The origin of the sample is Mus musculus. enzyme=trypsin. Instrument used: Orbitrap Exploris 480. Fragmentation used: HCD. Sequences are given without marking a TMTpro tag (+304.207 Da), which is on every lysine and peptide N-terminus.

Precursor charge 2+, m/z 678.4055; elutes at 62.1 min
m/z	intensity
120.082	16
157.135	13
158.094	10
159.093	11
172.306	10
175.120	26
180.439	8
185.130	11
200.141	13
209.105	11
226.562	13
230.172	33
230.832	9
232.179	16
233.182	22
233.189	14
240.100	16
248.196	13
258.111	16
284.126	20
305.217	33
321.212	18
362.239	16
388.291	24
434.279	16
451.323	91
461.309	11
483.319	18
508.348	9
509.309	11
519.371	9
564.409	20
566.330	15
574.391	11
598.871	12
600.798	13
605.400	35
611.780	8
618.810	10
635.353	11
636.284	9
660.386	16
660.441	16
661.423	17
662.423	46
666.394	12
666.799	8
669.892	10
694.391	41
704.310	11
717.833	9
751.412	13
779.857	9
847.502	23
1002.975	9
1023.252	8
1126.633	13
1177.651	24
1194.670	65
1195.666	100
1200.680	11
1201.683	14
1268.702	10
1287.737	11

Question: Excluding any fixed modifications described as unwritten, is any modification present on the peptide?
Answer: None to report.

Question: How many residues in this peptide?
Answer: The peptide is 8 residues long.

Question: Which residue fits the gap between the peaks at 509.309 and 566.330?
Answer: They sit 57.021 apart, and that matches glycine (G) (residue mass 57.021).

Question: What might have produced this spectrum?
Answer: GFGQGPGK, probability 0.99

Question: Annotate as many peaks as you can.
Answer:
m/z 451.323: y1
m/z 662.423: y4
m/z 694.391: b4
m/z 605.400: y3
m/z 305.217: tag ion
m/z 847.502: y6
m/z 362.239: b1
m/z 120.082: imm(F)
m/z 566.330: b3
m/z 751.412: b5
m/z 666.394: a4
m/z 509.309: b2
m/z 669.892: precursor-NH3++
m/z 508.348: y2

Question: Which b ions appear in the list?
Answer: b1, b2, b3, b4 and b5.

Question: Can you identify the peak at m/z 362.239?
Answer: The annotation at m/z 362.239 is b1, which stands for the first residue (G), charge 1+.

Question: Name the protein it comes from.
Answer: E3 ubiquitin-protein ligase HECW1 (Hecw1, Q8K4P8), residues 1240 to 1247.

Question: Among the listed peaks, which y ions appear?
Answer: y1, y2, y3, y4 and y6.